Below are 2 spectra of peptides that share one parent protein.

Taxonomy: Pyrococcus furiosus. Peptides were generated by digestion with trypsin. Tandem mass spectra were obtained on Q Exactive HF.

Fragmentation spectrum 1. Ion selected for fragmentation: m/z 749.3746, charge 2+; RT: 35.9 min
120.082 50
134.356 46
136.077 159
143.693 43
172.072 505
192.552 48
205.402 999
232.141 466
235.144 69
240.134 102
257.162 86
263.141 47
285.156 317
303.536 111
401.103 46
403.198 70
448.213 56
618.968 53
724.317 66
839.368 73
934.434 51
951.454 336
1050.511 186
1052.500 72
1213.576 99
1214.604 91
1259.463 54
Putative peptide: GNIYVINTEFDGR, near certain, 99%
Annotated peaks: 232.14 (y2), 724.32 (y6), 951.45 (y8), 1050.51 (y9), 1213.58 (y10), 172.07 (b2), 285.16 (b3), 448.21 (b4), 934.43 (y8-NH3), 257.16 (a3), 120.08 (F immonium), 136.08 (Y immonium)

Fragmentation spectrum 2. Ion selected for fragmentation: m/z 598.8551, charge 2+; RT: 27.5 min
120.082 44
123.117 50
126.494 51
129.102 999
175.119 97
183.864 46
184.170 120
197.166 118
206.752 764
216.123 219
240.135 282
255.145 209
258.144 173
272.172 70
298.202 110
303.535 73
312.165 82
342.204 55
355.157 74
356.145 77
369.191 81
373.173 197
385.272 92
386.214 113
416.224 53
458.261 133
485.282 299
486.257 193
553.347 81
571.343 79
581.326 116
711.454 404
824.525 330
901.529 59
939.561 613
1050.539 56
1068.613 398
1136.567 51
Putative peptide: KEDIIIVGGPR, near certain, 99%
Annotated peaks: 175.12 (y1), 272.17 (y2), 386.21 (y4), 485.28 (y5), 711.45 (y7), 824.53 (y8), 939.56 (y9), 1068.61 (y10), 258.14 (b2), 373.17 (b3), 486.26 (b4), 255.15 (y2-NH3), 312.17 (y3-NH3), 369.19 (y4-NH3), 240.14 (b2-H2O), 355.16 (b3-H2O), 356.15 (b3-NH3), 581.33 (b5-H2O), 458.26 (a4), 342.20 (DII internal)

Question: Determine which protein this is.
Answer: ATPase (PFDSM3638_07375, A0A5C0XWD0).

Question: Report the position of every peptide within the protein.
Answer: KEDIIIVGGPR (32-42), GNIYVINTEFDGR (76-88).

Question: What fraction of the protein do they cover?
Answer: Together they cover 24 out of 193 residues (12%).